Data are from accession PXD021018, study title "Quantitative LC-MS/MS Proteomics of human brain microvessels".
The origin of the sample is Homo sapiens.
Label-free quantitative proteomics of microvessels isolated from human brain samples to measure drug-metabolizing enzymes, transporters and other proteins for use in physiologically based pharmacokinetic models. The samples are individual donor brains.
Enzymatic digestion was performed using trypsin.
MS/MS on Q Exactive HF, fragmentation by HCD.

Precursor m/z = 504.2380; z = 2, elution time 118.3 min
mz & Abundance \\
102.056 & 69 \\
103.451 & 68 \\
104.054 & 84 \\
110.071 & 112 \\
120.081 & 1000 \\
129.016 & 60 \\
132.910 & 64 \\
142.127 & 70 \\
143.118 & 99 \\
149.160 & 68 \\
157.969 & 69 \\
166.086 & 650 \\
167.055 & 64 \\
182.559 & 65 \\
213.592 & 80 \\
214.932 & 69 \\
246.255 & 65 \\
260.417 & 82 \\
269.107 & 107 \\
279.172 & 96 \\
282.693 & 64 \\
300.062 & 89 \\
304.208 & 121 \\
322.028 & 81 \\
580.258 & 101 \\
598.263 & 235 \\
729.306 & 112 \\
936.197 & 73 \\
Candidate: MHESLMLF (95%)
Monoisotopic mass: 1006.4616 Da
Precursor error: -0.2 ppm
Matched intensity: 66%
Cleavages seen: 4 of 7
Source protein: Guanine nucleotide-binding protein G(o) subunit alpha (GNAO1, P09471)
Location: 244-251
Observed mass: 1006.461 Da
Cleavage: one end was not made by the enzyme
Fragment ions:
102.056	Imm-E
104.054	Imm-M
110.071	Imm-H
120.081	Imm-F
166.086	y(1)
269.107	b(2)
279.172	y(2)
580.258	b(5)-H2O
598.263	b(5)
729.306	b(6)